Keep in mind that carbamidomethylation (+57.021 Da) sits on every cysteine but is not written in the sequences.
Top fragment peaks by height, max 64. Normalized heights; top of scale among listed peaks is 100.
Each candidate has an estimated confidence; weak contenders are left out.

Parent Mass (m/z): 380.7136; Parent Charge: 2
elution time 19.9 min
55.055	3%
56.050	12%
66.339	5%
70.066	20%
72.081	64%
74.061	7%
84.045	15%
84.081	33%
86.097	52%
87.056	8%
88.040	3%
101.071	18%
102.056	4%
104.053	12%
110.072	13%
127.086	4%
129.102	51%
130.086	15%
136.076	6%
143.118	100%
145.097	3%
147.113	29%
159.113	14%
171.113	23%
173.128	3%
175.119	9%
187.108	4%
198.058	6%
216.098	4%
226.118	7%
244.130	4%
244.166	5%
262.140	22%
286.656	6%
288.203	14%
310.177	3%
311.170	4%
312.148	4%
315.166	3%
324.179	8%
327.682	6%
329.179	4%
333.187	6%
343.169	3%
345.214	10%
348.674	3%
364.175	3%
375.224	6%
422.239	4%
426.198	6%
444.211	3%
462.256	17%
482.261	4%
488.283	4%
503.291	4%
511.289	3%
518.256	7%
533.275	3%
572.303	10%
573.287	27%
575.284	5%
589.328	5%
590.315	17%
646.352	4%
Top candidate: AVQSLDK, probability 0.99
Elemental formula: C32H57N9O12; Precursor mass error: -0.0 ppm; Bond coverage: 5 of 6; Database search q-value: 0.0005; Residues whose order the peaks leave open: A1-V2
Assigned peaks:
55.055	3% ?
56.050	12% ?
66.339	5% ?
70.066	20% ?
72.081	64% imm(V)
74.061	7% ?
84.045	15% imm(Q-NH3)
84.081	33% imm(K-NH3)
86.097	52% imm(L/I)
87.056	8% ?
88.040	3% imm(D)
101.071	18% imm(Q)
102.056	4% ?
104.053	12% ?
110.072	13% ?
127.086	4% ?
129.102	51% y1-H2O
130.086	15% y1-NH3
136.076	6% ?
143.118	100% a2
145.097	3% ?
147.113	29% y1
159.113	14% ?
171.113	23% b2
173.128	3% ?
175.119	9% ?
187.108	4% ?
198.058	6% ?
216.098	4% int(QS)
226.118	7% ?
244.130	4% y2-H2O
244.166	5% ?
262.140	22% y2
286.656	6% y5-H2O++
288.203	14% ?
310.177	3% ?
311.170	4% int(QSL-H2O)
312.148	4% ?
315.166	3% int(VQS)
324.179	8% ?
327.682	6% ?
329.179	4% int(QSL)
333.187	6% ?
343.169	3% ?
345.214	10% ?
348.674	3% ?
364.175	3% ?
375.224	6% y3
422.239	4% ?
426.198	6% ?
444.211	3% int(QSLD)
462.256	17% y4
482.261	4% b5-NH3
488.283	4% ?
503.291	4% ?
511.289	3% ?
518.256	7% ?
533.275	3% ?
572.303	10% y5-H2O
573.287	27% y5-NH3
575.284	5% ?
589.328	5% ?
590.315	17% y5
646.352	4% ?

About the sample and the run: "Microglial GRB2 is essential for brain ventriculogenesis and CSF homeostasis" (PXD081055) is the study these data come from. The sample was prepared from Mus musculus. Recorded for this sample: material: whole brain; genotype: microglia-specific Grb2 knockout (Cx3cr1-Cre Grb2 fl/fl); health: hydrocephalus. The peptides come from proteins digested with trypsin. MS instrument: Q Exactive Plus | fragmentation: HCD.